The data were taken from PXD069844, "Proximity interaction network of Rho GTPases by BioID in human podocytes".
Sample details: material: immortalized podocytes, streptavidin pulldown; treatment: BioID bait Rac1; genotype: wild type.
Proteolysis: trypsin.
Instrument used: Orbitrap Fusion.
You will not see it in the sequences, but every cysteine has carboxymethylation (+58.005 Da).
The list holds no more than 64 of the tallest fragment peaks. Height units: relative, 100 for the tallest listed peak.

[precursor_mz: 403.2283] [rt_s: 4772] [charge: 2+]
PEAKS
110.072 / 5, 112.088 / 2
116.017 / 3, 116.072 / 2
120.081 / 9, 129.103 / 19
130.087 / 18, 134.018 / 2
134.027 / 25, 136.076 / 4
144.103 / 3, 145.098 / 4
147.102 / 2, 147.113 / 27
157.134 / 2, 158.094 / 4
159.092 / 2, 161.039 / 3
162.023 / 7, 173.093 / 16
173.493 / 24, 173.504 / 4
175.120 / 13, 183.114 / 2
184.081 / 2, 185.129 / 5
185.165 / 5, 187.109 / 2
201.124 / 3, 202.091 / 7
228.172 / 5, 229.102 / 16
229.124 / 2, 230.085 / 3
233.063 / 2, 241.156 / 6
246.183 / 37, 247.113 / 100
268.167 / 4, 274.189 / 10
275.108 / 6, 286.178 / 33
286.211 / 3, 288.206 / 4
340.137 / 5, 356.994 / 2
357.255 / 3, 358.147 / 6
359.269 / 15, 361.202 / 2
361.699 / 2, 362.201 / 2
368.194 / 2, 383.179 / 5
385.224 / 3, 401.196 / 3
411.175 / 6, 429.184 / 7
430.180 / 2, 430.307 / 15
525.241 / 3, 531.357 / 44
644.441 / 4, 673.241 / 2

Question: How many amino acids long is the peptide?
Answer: The peptide is 7 residues long.

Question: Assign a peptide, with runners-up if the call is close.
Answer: CLTAIVK
Conf.: very strong
Runners-up: none

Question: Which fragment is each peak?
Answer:
129.103  y1-H2O
130.087  y1-NH3
134.027  a1
145.098  internal-TA-CO
147.113  y1
157.134  internal-AI-CO
173.093  internal-TA
185.129  internal-AI
228.172  y2-H2O
246.183  y2
247.113  a2
268.167  internal-LTA-H2O
275.108  b2
286.178  internal-LTA
358.147  b3-H2O
359.269  y3
429.184  b4-H2O
430.307  y4
531.357  y5
644.441  y6